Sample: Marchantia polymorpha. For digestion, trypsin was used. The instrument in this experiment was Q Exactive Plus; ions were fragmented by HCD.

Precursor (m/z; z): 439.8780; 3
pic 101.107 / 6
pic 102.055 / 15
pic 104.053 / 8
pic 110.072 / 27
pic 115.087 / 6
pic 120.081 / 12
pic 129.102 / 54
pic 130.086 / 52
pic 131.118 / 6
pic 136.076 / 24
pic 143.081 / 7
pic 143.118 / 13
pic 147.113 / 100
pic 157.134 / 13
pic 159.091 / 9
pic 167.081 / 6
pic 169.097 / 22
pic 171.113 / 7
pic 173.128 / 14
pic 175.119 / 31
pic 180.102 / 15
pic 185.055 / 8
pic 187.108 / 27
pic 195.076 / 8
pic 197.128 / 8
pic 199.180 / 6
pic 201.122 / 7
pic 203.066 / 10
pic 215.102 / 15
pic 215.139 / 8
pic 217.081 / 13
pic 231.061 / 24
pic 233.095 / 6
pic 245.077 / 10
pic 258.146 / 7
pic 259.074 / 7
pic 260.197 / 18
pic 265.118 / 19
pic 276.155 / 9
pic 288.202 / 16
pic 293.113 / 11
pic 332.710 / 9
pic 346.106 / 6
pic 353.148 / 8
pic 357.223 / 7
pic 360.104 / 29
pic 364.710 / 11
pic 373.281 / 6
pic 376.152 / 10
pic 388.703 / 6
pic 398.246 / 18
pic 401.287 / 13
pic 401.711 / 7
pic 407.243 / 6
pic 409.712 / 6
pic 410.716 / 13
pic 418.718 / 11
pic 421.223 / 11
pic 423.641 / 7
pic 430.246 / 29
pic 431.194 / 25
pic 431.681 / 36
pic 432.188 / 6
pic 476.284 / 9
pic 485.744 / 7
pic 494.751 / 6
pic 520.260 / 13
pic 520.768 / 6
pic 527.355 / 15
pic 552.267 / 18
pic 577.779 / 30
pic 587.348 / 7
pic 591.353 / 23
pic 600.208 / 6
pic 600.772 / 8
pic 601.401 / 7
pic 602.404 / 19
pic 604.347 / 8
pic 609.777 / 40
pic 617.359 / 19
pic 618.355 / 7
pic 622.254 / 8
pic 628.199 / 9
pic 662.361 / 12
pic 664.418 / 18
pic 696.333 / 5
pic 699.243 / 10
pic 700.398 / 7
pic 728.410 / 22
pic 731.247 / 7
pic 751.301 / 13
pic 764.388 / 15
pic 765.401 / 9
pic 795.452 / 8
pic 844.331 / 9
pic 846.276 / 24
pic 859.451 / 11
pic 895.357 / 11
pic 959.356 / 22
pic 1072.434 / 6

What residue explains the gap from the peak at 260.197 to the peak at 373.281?
The difference is 113.084, which corresponds to leucine or isoleucine (L/I), residue mass 113.084.

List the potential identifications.
VDDEMHAM(+15.99)LIK
Chance of being right: 99%

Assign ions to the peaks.
101.11 -> immonium K; 102.06 -> immonium E; 104.05 -> immonium M; 110.07 -> immonium H; 129.10 -> y1-H2O; 130.09 -> y1-NH3; 147.11 -> y1; 187.11 -> a2; 215.10 -> b2; 260.20 -> y2; 332.71 -> y6-CH4SO^2; 360.10 -> internal DDE; 364.71 -> y6^2; 373.28 -> y3; 485.74 -> y8-H2O^2; 494.75 -> y8^2; 527.36 -> y5-CH4SO; 552.27 -> y9^2; 577.78 -> y10-CH4SO^2; 591.35 -> y5; 600.77 -> y10-H2O^2; 609.78 -> y10^2; 664.42 -> y6-CH4SO; 728.41 -> y6; 795.45 -> y7-CH4SO; 859.45 -> y7

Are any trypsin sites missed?
No site was missed.

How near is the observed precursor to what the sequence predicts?
Computed m/z 439.8774, giving +1.3 ppm error.

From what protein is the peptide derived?
Large ribosomal subunit protein uL3c (AXG93_4491s1200, A0A176WQE3), residues 326 to 336; it is shared, with other genes numbering 1.

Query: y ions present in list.
y1, y2, y3, y5, y6, y7, y8, y9 and y10.